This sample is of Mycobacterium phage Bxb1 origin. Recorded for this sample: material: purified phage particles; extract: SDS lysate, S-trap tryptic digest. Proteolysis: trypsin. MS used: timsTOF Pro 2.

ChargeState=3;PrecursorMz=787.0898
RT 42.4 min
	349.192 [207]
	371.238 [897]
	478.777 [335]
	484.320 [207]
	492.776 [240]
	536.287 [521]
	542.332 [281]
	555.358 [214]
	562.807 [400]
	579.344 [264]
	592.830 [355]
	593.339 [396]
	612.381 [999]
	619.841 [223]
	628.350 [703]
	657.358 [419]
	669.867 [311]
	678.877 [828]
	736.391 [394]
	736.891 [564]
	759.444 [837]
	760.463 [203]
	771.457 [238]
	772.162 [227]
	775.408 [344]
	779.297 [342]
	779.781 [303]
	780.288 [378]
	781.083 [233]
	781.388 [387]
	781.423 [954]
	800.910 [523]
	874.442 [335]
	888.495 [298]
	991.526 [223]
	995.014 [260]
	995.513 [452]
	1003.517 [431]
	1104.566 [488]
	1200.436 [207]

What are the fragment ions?
| m/z | ion |
|---|---|
| 371.238 | y3+ +PVR |
| 484.320 | y4+ +L |
| 555.358 | y5+ +A |
| 612.381 | y6+ +G |
| 759.444 | y7+ +F |
| 888.495 | y8+ +E |
| 1003.517 | y9+ +D |
| 1104.566 | y10+ +T |
| 492.776 | b9++ |
| 536.287 | b10++ +S |
| 592.830 | b11++ +L |
| 628.350 | b12++ +A |
| 678.877 | b13++ +T |
| 736.391 | b14++ +D |
| 800.910 | b15++ +E |
| 874.442 | b16++ +F |
| 995.014 | b19++ +GAL |
| 619.841 | b12-NH3++ |
| 669.867 | b13-H2O++ |
| 781.083 | prec-H2O+++ |
| 781.423 | prec-NH3+++ |
| 736.891 | b14++ isotope |
| 995.513 | b19++ isotope |

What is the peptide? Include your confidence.
ASLKREDAISLATDEFGALPVR - confident, 99%

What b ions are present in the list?
b9, b10, b11, b12, b13, b14, b15, b16 and b19.